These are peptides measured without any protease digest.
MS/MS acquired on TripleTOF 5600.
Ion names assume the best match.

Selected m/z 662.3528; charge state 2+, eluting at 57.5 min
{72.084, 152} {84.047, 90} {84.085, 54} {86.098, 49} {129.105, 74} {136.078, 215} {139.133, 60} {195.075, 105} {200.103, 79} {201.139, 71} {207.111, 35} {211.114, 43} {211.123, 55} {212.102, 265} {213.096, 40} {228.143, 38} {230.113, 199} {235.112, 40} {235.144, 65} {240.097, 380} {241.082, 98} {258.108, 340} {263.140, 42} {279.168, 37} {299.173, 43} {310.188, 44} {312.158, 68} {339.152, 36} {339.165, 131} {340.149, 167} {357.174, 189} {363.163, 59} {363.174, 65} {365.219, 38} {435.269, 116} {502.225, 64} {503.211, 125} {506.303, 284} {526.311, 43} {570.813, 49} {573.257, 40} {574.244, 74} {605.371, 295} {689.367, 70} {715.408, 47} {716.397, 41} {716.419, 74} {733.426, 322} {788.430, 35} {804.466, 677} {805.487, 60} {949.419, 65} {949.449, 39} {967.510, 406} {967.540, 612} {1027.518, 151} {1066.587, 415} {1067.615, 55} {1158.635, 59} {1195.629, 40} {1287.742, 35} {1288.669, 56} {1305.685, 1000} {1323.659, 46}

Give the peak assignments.
279.17: y2 +LF | 435.27: y3 +R | 506.30: y4 +A | 605.37: y5 +V | 733.43: y6 +Q | 804.47: y7 +A | 967.54: y8 +Y | 1066.59: y9 +V | 1195.63: y10 +E | 258.11: b2 +QE | 357.17: b3 +V | 1158.64: b10 | 716.42: y6-NH3 | 240.10: b2-H2O | 241.08: b2-NH3 | 339.17: b3-H2O | 340.15: b3-NH3 | 502.23: b4-H2O | 503.21: b4-NH3 | 573.26: b5-H2O | 574.24: b5-NH3 | 1027.52: b9-H2O | 570.81: b10-H2O 2+ | 230.11: a2 | 200.10: internal-AQ | 228.14: internal-AR | 363.16: internal-YAQ | 86.10: imm(L/I) | 136.08: imm(Y)

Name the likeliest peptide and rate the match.
QEVYAQVARLF
Est. probability: 99%